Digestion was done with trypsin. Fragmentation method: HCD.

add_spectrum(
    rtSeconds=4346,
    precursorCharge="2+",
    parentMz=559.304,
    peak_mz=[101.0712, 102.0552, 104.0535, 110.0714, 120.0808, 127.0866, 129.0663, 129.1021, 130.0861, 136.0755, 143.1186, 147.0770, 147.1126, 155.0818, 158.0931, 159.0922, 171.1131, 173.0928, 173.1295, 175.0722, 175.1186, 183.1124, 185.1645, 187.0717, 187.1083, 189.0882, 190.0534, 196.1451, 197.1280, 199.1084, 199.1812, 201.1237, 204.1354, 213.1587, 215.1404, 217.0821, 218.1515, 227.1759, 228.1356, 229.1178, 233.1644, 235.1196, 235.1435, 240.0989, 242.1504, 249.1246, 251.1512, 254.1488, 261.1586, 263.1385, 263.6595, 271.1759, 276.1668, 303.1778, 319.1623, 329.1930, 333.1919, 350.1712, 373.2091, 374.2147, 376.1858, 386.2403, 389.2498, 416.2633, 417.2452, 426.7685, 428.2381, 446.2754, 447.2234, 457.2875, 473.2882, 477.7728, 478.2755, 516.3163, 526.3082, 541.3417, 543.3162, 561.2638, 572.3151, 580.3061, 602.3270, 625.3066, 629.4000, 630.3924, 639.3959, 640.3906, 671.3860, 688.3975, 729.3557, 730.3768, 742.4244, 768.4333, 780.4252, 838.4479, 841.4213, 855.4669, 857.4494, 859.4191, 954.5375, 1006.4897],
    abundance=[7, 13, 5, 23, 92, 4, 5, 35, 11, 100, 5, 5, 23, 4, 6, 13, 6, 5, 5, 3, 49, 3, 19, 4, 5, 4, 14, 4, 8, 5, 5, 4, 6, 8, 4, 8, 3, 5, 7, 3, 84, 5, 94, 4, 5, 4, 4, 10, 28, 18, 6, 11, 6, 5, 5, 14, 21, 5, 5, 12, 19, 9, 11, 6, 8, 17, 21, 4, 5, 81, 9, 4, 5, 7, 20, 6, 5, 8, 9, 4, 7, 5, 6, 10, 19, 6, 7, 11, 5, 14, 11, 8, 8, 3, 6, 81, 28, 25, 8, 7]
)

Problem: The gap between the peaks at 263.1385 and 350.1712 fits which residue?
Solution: Gap: 87.0327 | Match: serine (S) | Residue mass: 87.0320

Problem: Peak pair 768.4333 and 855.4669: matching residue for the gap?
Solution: The gap amounts to 87.0336; the matching residue is serine (S) at residue mass 87.0320.

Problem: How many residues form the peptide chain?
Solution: The peptide has 9 residues.

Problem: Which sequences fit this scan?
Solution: YVSELHLTR
Conf.: 99%

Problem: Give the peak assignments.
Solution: immonium E at 102.06, immonium H at 110.07, immonium Y at 136.08, y1-NH3 at 158.09, y1 at 175.12, a2 at 235.14, b2 at 263.14, y4^2 at 263.66, y2 at 276.17, b3 at 350.17, y3 at 389.25, y7^2 at 428.24, y8^2 at 477.77, y8^2 M+1 at 478.28, y4 at 526.31, y5 at 639.40, b6 at 729.36, y6 at 768.43, y7-NH3 at 838.45, y7 at 855.47, y8 at 954.54

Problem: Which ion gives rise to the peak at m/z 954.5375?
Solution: At m/z 954.5375 the ion is y8, which denotes the last 8 residues (VSELHLTR), charge 1+.